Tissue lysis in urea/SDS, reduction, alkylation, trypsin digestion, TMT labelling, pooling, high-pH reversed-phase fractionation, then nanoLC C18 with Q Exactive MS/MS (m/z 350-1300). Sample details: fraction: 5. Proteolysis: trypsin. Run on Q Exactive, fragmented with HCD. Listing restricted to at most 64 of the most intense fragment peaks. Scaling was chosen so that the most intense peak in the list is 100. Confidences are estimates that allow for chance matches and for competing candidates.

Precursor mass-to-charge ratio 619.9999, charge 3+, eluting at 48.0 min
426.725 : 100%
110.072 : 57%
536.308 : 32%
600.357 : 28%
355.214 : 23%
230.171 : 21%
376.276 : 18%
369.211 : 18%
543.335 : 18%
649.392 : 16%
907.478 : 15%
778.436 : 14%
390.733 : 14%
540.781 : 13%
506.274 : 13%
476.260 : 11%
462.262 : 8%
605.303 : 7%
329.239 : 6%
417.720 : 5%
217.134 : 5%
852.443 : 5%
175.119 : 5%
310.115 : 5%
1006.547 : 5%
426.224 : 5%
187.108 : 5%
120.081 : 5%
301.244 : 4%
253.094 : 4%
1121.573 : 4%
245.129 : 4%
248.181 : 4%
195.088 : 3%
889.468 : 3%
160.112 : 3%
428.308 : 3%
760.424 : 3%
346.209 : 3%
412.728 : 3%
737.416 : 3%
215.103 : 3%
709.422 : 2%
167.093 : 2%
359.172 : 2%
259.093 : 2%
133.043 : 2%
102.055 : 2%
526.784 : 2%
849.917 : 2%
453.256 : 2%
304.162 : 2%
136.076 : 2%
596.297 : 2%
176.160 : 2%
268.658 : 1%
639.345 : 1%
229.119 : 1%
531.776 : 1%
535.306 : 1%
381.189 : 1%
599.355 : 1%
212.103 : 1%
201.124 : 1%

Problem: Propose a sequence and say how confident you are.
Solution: [+229.1629]-VVDGHDVEELC[+57.0215]K[+229.1629] - very strong, 99%

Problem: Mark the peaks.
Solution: [(376.276, "y1"), (536.308, "y2"), (268.658, "y2++"), (649.392, "y3"), (778.436, "y4"), (907.478, "y5"), (1006.547, "y6"), (1121.573, "y7"), (329.239, "b1"), (428.308, "b2"), (543.335, "b3"), (600.357, "b4"), (737.416, "b5"), (369.211, "b5++"), (852.443, "b6"), (426.725, "b6++"), (476.260, "b7++"), (540.781, "b8++"), (605.303, "b9++"), (760.424, "y4-H2O"), (889.468, "y5-H2O"), (417.720, "b6-H2O++"), (531.776, "b8-H2O++"), (596.297, "b9-H2O++"), (301.244, "a1"), (709.422, "a5"), (167.093, "int. GH-CO"), (187.108, "int. VD-CO"), (195.088, "int. GH"), (201.124, "int. VE-CO"), (215.103, "int. VD"), (229.119, "int. VE"), (253.094, "int. HD"), (259.093, "int. EE"), (310.115, "int. DGH"), (102.055, "immonium E"), (110.072, "immonium H"), (133.043, "immonium C(cam)"), (230.171, "cleaved tag")]